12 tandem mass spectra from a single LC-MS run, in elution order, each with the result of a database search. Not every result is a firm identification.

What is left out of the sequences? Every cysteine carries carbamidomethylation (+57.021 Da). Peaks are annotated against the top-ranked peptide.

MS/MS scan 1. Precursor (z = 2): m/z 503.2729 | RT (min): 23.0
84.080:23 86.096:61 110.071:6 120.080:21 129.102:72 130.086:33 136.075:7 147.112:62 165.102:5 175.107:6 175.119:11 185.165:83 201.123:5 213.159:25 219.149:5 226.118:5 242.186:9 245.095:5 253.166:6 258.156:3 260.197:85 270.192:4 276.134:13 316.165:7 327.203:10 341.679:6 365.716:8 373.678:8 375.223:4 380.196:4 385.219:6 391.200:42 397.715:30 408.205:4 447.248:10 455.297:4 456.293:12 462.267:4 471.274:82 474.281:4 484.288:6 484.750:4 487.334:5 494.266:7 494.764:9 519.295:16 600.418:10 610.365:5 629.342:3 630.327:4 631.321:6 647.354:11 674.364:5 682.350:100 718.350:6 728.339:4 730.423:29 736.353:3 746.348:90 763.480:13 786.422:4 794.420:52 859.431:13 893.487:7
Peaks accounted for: imm K-NH3 at 84.08; imm L/I at 86.10; y1-H2O at 129.10; y1-NH3 at 130.09; y1 at 147.11; y2-H2O at 242.19; b2-NH3 at 253.17; y2 at 260.20; b2 at 270.19; b5(2+) at 316.17; b6(2+) at 373.68; y3 at 375.22; b3 at 385.22; a4 at 456.29; parent-CH4SO(2+) at 471.27; b4 at 484.29; parent-H2O(2+) at 494.27; parent-NH3(2+) at 494.76; b5 at 631.32; b6-CH4SO at 682.35; a6 at 718.35; b6-H2O at 728.34; y6 at 736.35; b6 at 746.35; b7 at 859.43
Potential peptides:
#1 LRDVM(+15.99)DLK (almost certain, 99%)

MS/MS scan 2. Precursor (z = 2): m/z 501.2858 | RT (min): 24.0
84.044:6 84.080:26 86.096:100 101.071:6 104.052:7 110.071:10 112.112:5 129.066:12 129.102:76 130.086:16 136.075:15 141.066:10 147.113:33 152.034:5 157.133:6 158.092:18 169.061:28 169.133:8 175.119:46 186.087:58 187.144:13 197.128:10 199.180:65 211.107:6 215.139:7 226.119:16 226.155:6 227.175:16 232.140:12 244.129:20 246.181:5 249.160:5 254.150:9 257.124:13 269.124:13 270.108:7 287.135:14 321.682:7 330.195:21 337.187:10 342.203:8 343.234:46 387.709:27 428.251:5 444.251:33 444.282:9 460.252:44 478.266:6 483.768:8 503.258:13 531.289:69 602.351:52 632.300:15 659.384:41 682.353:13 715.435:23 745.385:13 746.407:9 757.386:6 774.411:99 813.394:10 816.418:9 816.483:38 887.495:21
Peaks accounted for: imm Q-NH3 at 84.04; imm K-NH3 at 84.08; imm L/I at 86.10; imm Q at 101.07; y1-H2O at 129.10; y1-NH3 at 130.09; y1 at 147.11; a2 at 158.09; b2-NH3 at 169.06; b2 at 186.09; y2 at 246.18; b3-H2O at 269.12; b3-NH3 at 270.11; b3 at 287.14; y3 at 343.23; y4 at 444.28; y6 at 602.35; y7 at 715.44; y8 at 816.48
Potential peptides:
#1 GQTLASTPVK (almost certain, 99%)
Likely co-fragmented peptide: ILDKAGIDR (2+, m/z 500.79): y1 at 175.12; b2 at 227.18; b3 at 342.20; y4 at 460.25; y5 at 531.29; y6 at 659.38; y7 at 774.41; y8 at 887.50

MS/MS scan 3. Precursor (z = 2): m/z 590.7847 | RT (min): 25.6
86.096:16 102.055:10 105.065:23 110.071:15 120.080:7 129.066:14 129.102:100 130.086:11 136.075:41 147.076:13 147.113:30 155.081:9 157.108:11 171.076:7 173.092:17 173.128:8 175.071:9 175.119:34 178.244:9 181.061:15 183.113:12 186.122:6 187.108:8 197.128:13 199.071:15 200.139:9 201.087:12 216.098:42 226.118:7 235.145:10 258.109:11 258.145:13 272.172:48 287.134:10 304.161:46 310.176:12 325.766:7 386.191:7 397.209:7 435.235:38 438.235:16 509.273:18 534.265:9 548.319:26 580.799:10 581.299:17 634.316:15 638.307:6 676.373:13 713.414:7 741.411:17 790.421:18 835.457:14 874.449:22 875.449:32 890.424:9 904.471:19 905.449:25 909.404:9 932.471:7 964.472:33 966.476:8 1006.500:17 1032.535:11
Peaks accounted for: imm L/I at 86.10; imm Y at 136.08; a2 at 147.08; y1-H2O at 157.11; b2 at 175.07; y1 at 175.12; b3-H2O at 258.11; y2 at 272.17; y3 at 435.24; y4 at 548.32; y5 at 676.37; y6 at 790.42; y7 at 905.45; y8 at 1006.50
Potential peptides:
#1 SSTDNQLYPR (almost certain, 99%)

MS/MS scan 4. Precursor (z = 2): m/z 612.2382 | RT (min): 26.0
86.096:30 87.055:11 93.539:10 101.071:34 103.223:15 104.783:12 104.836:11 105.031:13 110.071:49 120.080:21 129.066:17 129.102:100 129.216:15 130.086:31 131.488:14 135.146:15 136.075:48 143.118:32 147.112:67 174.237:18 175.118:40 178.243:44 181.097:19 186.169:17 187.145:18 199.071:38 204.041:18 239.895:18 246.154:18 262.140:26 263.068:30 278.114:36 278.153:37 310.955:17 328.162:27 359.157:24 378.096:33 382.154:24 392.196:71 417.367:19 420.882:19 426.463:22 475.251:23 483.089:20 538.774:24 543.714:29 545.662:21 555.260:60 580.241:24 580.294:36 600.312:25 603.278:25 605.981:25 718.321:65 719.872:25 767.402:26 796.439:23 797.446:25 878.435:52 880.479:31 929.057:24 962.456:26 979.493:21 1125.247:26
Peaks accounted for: imm N at 87.06; imm Q at 101.07; y1-H2O at 129.10; y1-NH3 at 130.09; imm Y at 136.08; y1 at 147.11; b2-CH4SO at 199.07; b2 at 263.07; y2 at 278.15; b3 at 378.10; y3 at 392.20; y4 at 555.26; parent-CH4SO(2+) at 580.24; y5 at 718.32
Potential peptides:
#1 M(+15.99)DDQYYNMK (almost certain, 99%)

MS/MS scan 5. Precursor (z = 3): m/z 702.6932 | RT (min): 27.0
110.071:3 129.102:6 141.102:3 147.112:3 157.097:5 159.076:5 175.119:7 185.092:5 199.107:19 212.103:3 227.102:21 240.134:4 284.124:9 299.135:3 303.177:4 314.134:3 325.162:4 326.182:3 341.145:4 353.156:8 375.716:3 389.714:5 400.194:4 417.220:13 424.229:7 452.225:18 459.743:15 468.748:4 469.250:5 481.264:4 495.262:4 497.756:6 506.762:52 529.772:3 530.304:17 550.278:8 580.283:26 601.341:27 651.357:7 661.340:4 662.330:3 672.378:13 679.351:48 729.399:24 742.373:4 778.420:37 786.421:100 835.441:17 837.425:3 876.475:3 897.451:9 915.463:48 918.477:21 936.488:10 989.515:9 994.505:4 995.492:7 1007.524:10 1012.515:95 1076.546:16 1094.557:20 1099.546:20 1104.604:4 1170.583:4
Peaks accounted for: imm H at 110.07; int(VG-CO) at 129.10; int(VG) at 157.10; int(GT) at 159.08; y1 at 175.12; int(SP) at 185.09; int(PE-CO) at 199.11; int(PE) at 227.10; int(PEG) at 284.12; y2 at 303.18; int(SPE) at 314.13; a4 at 325.16; int(PEGG) at 341.15; b4 at 353.16; b8(2+) at 389.71; y3-NH3 at 400.19; y3 at 417.22; a5 at 424.23; b5 at 452.23; b10-H2O(2+) at 459.74; b10(2+) at 468.75; b10(2+) iso1 at 469.25; b11-H2O(2+) at 495.26; y10-H2O(2+) at 497.76; y10(2+) at 506.76; y4 at 530.30; y11(2+) at 550.28; b6 at 580.28; y5 at 601.34; a7 at 651.36; b7-H2O at 661.34; b7-NH3 at 662.33; y6 at 672.38; b7 at 679.35; y7 at 729.40; b8 at 778.42; y8 at 786.42; b9 at 835.44; y9-H2O at 897.45; y9 at 915.46; b10-H2O at 918.48; b10 at 936.49; y20(2+) at 989.52; y10-H2O at 994.51; y10-NH3 at 995.49; b11 at 1007.52; y10 at 1012.52; b12-H2O at 1076.55; b12 at 1094.56; y11 at 1099.55; y12 at 1170.58
Potential peptides:
#1 AGSHVQVVGTASPEGGAALNQR (almost certain, 99%)

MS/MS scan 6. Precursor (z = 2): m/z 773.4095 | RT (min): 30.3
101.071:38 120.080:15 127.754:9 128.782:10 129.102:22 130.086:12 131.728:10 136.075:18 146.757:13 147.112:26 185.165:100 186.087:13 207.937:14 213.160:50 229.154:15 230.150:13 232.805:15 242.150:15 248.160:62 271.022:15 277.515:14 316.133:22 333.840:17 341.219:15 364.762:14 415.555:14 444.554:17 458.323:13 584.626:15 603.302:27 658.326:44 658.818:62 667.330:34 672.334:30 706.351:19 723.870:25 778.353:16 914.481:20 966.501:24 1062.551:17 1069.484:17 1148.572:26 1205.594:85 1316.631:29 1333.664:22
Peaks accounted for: imm Q at 101.07; imm F at 120.08; y1-H2O at 129.10; y1-NH3 at 130.09; imm Y at 136.08; y1 at 147.11; a2 at 185.17; int(QG) at 186.09; b2 at 213.16; y2-H2O at 230.15; int(LQ) at 242.15; y2 at 248.16; b3 at 341.22; y10(2+) at 603.30; y11-H2O(2+) at 658.33; y11-NH3(2+) at 658.82; y11(2+) at 667.33; y5 at 672.33; y12(2+) at 723.87; y7 at 914.48; y9 at 1148.57; y10 at 1205.59; y11-NH3 at 1316.63; y11 at 1333.66
Potential peptides:
#1 VLQGSFNKNYFTK (almost certain, 99%)

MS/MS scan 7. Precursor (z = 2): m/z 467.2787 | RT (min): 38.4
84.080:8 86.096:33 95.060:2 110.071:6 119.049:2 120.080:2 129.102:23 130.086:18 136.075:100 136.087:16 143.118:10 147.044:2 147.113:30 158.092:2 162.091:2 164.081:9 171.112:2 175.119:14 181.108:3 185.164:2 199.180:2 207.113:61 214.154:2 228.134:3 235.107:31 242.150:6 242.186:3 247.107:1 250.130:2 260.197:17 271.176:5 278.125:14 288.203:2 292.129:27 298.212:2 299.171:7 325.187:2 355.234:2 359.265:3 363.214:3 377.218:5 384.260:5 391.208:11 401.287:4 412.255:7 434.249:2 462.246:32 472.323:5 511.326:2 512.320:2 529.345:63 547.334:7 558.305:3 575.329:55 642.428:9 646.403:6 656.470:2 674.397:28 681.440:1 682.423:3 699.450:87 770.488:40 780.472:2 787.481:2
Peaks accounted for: imm L/I at 86.10; imm Y at 136.08; int(GI-CO) at 143.12; y1-NH3 at 158.09; int(GI) at 171.11; y1 at 175.12; a2 at 207.11; int(GIG) at 228.13; b2 at 235.11; int(AGI) at 242.15; y2-NH3 at 271.18; y2 at 288.20; b3 at 292.13; int(ALI) at 298.21; int(AGIG) at 299.17; int(IGAL) at 355.23; y3-NH3 at 384.26; y3 at 401.29; y4 at 472.32; y5-NH3 at 512.32; y5 at 529.35; y6 at 642.43; y7-NH3 at 682.42; y7 at 699.45; y8 at 770.49
Potential peptides:
#1 YAGIGALIR (almost certain, 99%)

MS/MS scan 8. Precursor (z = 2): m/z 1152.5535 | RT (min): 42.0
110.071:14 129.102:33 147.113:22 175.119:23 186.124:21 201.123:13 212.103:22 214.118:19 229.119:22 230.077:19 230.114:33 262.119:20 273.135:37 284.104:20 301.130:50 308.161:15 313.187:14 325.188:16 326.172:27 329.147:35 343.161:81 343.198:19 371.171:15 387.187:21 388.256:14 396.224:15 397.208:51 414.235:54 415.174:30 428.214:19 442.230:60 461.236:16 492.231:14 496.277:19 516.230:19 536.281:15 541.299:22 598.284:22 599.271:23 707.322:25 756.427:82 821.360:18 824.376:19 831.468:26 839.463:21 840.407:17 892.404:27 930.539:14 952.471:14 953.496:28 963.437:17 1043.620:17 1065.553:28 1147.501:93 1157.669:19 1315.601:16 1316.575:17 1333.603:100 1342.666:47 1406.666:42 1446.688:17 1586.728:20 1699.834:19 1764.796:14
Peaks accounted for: y1-H2O at 129.10; y1 at 147.11; a2 at 201.12; b2 at 229.12; int(NVV) at 313.19; int(DNV) at 329.15; b3 at 343.16; y4 at 388.26; a4 at 414.24; int(DNVV) at 428.21; b4 at 442.23; b5 at 541.30; y8 at 756.43; y9-CH4SO at 839.46; y13-CH4SO at 1342.67; y13 at 1406.67; y15-CH4SO at 1586.73
Potential peptides:
#1 LDNVVIDEPYENM(+15.99)PAAEAGLK (highly likely, 90%)

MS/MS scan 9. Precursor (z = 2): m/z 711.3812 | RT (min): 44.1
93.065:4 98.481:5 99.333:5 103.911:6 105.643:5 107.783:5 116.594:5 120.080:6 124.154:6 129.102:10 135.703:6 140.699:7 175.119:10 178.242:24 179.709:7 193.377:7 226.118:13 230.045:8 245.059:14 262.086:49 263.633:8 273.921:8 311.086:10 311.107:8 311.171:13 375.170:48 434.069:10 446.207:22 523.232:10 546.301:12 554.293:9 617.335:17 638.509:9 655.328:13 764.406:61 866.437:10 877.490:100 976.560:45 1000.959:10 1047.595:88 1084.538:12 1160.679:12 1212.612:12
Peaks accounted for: imm F at 120.08; y1 at 175.12; b2-NH3 at 245.06; b2 at 262.09; b3-CH4SO at 311.17; b3 at 375.17; b4 at 446.21; y6 at 546.30; y7 at 617.34; y8 at 764.41; y9 at 877.49; y10 at 976.56; y11 at 1047.60; y12 at 1160.68
Potential peptides:
#1 M(+15.99)NIAVIFAGGSGLR (almost certain, 99%)

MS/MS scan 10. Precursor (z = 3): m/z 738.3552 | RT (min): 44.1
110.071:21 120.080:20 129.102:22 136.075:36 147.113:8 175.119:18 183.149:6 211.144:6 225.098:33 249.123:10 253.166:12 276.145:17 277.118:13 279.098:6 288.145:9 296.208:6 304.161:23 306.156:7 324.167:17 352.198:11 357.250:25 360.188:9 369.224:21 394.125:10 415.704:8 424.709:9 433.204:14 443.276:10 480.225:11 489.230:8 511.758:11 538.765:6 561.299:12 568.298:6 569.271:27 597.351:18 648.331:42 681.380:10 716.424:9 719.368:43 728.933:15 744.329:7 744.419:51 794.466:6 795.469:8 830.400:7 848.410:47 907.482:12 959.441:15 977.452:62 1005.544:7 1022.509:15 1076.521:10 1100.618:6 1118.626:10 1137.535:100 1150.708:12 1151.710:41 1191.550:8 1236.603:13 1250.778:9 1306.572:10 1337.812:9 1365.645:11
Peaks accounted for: imm Y at 136.08; y1 at 147.11; y6(2+) at 360.19; y7-H2O(2+) at 415.70; y7(2+) at 424.71; y8-H2O(2+) at 480.23; y8(2+) at 489.23; y6 at 719.37; y7-H2O at 830.40; y7 at 848.41; y8-H2O at 959.44; y8 at 977.45
Potential peptides:
#1 KDSPTLGKYVM(+15.99)EELSEENK (about even, 55%)
#2 other (about even, 45%)

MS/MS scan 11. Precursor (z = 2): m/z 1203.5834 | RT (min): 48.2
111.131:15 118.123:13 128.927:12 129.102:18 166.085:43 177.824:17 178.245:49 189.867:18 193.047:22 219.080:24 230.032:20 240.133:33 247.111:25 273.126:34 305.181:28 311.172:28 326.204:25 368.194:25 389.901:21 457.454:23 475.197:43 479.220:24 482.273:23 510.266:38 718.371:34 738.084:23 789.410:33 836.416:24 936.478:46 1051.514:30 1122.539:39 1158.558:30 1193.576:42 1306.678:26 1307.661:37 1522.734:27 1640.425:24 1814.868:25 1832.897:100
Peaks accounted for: y1-H2O at 129.10; int(APA) at 240.13; b2 at 247.11; y3 at 305.18; int(APAA) at 311.17; b6-CH4SO at 510.27; y7 at 718.37; y8 at 789.41; y9 at 936.48; y11 at 1122.54; y12 at 1193.58; y15 at 1522.73; y19 at 1832.90
Potential peptides:
#1 VM(+15.99)AQGAPAAATDLAADFANGELTGK (highly likely, 90%)

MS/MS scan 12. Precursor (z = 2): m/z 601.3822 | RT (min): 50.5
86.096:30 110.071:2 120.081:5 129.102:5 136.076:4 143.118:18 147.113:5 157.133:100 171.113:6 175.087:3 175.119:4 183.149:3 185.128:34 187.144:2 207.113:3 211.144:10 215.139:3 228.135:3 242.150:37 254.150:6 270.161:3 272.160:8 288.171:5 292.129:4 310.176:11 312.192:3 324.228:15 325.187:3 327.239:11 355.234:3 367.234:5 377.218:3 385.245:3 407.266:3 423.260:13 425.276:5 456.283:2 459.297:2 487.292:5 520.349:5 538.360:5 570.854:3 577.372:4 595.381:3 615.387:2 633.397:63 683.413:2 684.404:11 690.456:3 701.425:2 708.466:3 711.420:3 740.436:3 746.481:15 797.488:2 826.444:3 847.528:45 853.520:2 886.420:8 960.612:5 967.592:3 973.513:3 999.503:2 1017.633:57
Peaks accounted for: imm L/I at 86.10; y1-H2O at 129.10; imm Y at 136.08; int(IG-CO) at 143.12; y1 at 147.11; a2 at 157.13; int(IG) at 171.11; int(LP-CO) at 183.15; b2 at 185.13; int(IT-CO) at 187.14; int(LP) at 211.14; int(IT) at 215.14; b3 at 242.15; int(GIT-H2O) at 254.15; int(GIT) at 272.16; y2 at 310.18; int(TLP) at 312.19; int(LPL) at 324.23; a4 at 327.24; b4 at 355.23; int(IGIT) at 385.25; y3 at 423.26; int(ITLP) at 425.28; b5 at 456.28; int(PLLY) at 487.29; y5 at 633.40; y6 at 746.48; y7 at 847.53; y8 at 960.61; y9 at 1017.63
Potential peptides:
#1 AIGITLPLLYK (almost certain, 99%)
Likely co-fragmented peptide: SFGLIPEIIGR (2+, m/z 601.35): y1 at 175.12; b3 at 292.13; y6 at 684.40; y7 at 797.49; y9 at 967.59

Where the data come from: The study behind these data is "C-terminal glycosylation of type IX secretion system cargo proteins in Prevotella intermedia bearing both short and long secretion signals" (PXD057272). Organism: Prevotella intermedia ATCC 25611 = DSM 20706. Digestion: trypsin. Measurements were performed with Orbitrap Fusion Lumos as the instrument.